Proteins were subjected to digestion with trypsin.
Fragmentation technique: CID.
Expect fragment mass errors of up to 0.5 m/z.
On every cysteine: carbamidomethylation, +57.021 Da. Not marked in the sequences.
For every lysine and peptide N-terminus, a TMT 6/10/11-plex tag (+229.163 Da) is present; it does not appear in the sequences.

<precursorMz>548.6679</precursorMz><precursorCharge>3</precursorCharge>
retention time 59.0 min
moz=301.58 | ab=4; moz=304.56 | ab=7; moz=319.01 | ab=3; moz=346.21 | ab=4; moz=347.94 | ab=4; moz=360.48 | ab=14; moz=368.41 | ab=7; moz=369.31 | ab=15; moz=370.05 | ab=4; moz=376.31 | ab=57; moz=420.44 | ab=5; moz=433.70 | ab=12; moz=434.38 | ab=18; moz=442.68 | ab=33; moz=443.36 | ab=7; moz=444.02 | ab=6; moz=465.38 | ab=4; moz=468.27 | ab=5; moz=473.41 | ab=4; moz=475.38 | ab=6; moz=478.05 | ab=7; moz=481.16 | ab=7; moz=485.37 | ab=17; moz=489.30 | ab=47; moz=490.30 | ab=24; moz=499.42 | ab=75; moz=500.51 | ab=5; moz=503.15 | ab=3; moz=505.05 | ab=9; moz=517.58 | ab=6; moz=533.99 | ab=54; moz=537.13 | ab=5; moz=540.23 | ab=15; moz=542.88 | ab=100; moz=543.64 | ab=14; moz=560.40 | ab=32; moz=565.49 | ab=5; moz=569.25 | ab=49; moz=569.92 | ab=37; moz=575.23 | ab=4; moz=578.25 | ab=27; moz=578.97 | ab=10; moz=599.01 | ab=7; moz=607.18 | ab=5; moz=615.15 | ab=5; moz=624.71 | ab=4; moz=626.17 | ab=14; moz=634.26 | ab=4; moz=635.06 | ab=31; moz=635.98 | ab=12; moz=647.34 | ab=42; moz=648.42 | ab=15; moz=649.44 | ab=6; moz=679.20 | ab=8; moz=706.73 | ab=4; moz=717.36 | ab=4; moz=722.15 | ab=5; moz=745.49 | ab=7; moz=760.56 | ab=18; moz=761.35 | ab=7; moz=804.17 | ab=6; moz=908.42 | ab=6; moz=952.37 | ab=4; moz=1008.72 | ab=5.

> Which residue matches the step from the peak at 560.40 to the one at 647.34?
The spacing comes out at 86.94. That corresponds to serine (S), residue mass 87.03.

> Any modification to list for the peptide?
No, there is none to report.

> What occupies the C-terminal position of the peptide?
Lysine (K).

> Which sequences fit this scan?
APTHTFLSALK (almost certain, 99%)

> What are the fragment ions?
mz,ion
360.48,b(5)-H2O++
369.31,b(5)++
376.31,y(1)
433.70,b(6)-H2O++
442.68,b(6)++
489.30,y(2)
499.42,b(7)++ or b(3)
505.05,y(7)++
533.99,b(8)-H2O++
560.40,y(3)
578.25,b(9)++
626.17,b(10)-H2O++
635.06,b(10)++
647.34,y(4)
648.42,y(4) iso1
760.56,y(5)
1008.72,y(7)

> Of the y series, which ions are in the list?
y1, y2, y3, y4, y5 and y7.

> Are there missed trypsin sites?
None present.

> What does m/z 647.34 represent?
m/z 647.34 is identified as y(4), representing the last 4 residues (SALK), charge 1+.